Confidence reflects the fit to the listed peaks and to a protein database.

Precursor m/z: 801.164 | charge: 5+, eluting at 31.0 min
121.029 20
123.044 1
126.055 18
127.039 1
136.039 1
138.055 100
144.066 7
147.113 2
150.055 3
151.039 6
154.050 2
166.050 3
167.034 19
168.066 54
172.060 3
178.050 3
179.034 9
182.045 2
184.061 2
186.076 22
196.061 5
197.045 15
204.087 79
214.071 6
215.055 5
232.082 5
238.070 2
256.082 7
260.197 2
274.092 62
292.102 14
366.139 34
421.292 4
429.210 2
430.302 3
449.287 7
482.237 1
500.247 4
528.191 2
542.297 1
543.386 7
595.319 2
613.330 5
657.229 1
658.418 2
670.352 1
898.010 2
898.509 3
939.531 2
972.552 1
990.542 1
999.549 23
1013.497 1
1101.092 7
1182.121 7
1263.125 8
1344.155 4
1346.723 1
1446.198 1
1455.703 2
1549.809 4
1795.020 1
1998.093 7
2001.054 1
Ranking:
#1 VVLHPN[Glycan:HexNAc4Hex5NeuAc2]YSQVDIGLIK isolated at M+2 [strong, 90%]
Modifications: an N-glycan of composition HexNAc4Hex5NeuAc2 on N6; Chemical formula: C167H271N27O84; Calculated mass: 3998.7764 Da; Explained intensity: 71%; Bond coverage: 6 of 15; Taxon: Homo sapiens; Observed mass: 4000.784 Da (M+2 peak); Residues the ladder does not order: V1-H4, P5-V10, G13-L14
Peak identities: 147.113: y1, 260.197: y2, 430.302: y4, 543.386: y5, 658.418: y6, 1346.723: y12, 449.287: b4, 421.292: a4, 138.055: HexNAc fragment oxonium, 144.066: HexNAc fragment oxonium, 168.066: HexNAc-2H2O oxonium, 186.076: HexNAc-H2O oxonium, 204.087: HexNAc oxonium, 274.092: NeuAc-H2O oxonium, 292.102: NeuAc oxonium, 366.139: HexHexNAc oxonium, 528.191: Hex2HexNAc oxonium, 657.229: HexHexNAcNeuAc oxonium, 898.010: Y0++, 999.549: Y1++, 1101.092: Y2++, 1182.121: Y3++, 1795.020: Y0, 1998.093: Y1, 898.509: Y0++ 13C

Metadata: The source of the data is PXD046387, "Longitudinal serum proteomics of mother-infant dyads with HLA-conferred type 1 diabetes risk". Sample species: Homo sapiens. Recorded for this sample: material: serum; clinical group: HLA-conferred type 1 diabetes risk. enzyme=trypsin. Instrument used: Q Exactive HF. Fragmentation used: HCD.